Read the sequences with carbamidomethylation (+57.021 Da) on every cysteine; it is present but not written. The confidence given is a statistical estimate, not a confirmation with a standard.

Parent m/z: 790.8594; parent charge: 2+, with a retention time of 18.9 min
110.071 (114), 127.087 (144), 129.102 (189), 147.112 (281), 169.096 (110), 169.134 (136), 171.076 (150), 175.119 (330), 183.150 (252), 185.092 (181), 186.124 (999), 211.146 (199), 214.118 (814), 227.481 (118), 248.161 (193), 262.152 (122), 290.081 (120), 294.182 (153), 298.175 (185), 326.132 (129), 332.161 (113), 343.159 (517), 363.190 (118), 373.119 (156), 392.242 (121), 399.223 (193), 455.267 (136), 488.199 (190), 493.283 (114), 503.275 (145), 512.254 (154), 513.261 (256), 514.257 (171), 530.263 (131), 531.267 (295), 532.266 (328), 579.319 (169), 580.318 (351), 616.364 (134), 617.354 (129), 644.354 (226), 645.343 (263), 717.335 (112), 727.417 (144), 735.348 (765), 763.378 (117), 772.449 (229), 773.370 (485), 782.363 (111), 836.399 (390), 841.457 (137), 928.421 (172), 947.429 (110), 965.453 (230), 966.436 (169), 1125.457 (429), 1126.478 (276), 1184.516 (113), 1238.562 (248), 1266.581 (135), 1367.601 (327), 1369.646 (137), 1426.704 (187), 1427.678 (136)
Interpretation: NVELCETPSTSDTK (firm)
Mods: only the fixed ones
Calculated mass: 1579.7036 Da
Precursor mass error: +0.4 ppm
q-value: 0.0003
Taxon: Bos taurus
Neutral mass: 1579.704 Da
Labelled peaks: 147.112: y1 +K | 248.161: y2 +T | 363.190: y3 +D | 735.348: y7 | 836.399: y8 +T | 965.453: y9 +E | 1125.457: y10 +C | 1238.562: y11 +L | 1367.601: y12 +E | 214.118: b2 +NV | 343.159: b3 +E | 129.102: y1-H2O | 717.335: y7-H2O | 947.429: y9-H2O | 326.132: b3-NH3 | 186.124: a2 | 488.199: int. PSTSD

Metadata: Derived from Bos taurus. The protein sample was treated with trypsin for digestion. Fragmentation by HCD; spectra measured on Q Exactive HF.